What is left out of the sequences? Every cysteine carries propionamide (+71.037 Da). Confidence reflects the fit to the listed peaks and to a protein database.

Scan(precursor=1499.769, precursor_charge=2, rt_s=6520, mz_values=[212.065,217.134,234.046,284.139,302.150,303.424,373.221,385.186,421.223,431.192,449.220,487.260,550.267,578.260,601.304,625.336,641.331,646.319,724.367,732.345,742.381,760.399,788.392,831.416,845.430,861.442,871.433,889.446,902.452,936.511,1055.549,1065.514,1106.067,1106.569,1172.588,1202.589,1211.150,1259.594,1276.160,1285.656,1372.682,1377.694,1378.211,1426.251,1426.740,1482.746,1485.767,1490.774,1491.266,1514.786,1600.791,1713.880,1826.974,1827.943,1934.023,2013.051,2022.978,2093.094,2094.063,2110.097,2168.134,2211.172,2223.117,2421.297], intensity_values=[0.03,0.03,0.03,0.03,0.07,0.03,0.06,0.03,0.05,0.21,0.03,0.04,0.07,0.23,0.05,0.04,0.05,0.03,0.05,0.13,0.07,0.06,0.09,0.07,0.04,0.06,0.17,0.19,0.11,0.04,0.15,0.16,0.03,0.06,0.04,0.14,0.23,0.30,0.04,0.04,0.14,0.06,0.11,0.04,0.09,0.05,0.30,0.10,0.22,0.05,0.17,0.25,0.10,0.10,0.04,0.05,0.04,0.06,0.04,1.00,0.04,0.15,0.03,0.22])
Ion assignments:
a2: 217.13
b3-H2O: 284.14
b3: 302.15
y3: 373.22
TPW internal: 385.19
a4: 421.22
PGFE internal: 431.19
b4: 449.22
y4: 487.26
a5: 550.27
b5: 578.26
y5: 601.30
PWILD internal: 625.34
PGFEPL internal: 641.33
y6: 732.35
a7: 760.40
b7: 788.39
y7: 831.42
b8-H2O: 871.43
b8: 889.45
y8: 902.45
y18²⁺: 1055.55
y9: 1065.51
y19²⁺: 1106.07
y19²⁺ M+1: 1106.57
b10: 1172.59
y10: 1202.59
y21²⁺: 1211.15
y11: 1259.59
b11: 1285.66
y12: 1372.68
y24²⁺: 1377.69
y25²⁺: 1426.25
y13: 1485.77
p-H2O²⁺: 1490.77
p-NH3²⁺: 1491.27
y14: 1600.79
y15: 1713.88
y16: 1826.97
b17: 1934.02
y17: 2013.05
y18-NH3: 2093.09
y18: 2110.10
b19: 2168.13
y19: 2211.17
y21: 2421.30
Candidate: FPGFEPLTPWILDLLGHYAVMNNPTR
Confidence: near certain, 99%
Modified residues: none
Molecular formula: C142H208N34O36S
Calculated mass: 2997.5211 Da
Intensity explained: 86%

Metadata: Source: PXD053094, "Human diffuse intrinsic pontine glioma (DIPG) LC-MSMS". The sample comes from Homo sapiens. Conditions of this sample: material: anti-Flag immunoprecipitate from whole-cell lysate; extract: Flag affinity pull-down, SDS-PAGE gel bands. The proteins underwent trypsin digestion. Fragment spectra were generated by HCD and measured on Q Exactive HF.